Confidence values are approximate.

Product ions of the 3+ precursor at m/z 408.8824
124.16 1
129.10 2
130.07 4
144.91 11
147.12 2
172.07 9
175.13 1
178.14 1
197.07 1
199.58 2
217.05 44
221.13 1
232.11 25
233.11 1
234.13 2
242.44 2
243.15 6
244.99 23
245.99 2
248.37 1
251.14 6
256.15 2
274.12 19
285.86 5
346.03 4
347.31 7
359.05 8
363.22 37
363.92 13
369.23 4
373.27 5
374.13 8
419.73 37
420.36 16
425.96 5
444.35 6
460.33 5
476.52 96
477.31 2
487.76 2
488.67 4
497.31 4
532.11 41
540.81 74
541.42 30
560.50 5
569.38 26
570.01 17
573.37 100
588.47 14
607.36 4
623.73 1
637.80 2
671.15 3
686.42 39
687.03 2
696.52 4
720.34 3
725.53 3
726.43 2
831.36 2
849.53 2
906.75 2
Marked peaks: 476.52 = y8 2+; 540.81 = y9 2+; 419.73 = y7 2+; 363.22 = y6 2+; 569.38 = y10 2+; 232.11 = y2; 274.12 = b3; 588.47 = y5; 144.91 = b2; 374.13 = b7-H2O 2+ or y10-H2O 3+; 347.31 = y3; 460.33 = y4; 560.50 = y10-H2O 2+; 497.31 = b9 2+; 369.23 = b4-H2O; 725.53 = y6; 256.15 = b3-H2O; 726.43 = y6 M+1
Proposed sequence: SGEIIHQLDGR (prob. 99%)
Molecular formula: C51H85N17O18 | Monoisotopic mass: 1223.6258 Da | Intensity explained: 47% | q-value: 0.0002 | Source protein: Methyl-accepting chemotaxis protein TlpC (tlpC, P39209) | Position in protein: 368-378

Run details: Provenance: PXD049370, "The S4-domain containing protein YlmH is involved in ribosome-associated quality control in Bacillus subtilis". This one is from Bacillus subtilis subsp. subtilis str. 168. Peptides were generated by digestion with trypsin. The instrument was Q Exactive Plus. Expect fragment mass errors of up to 0.5 m/z.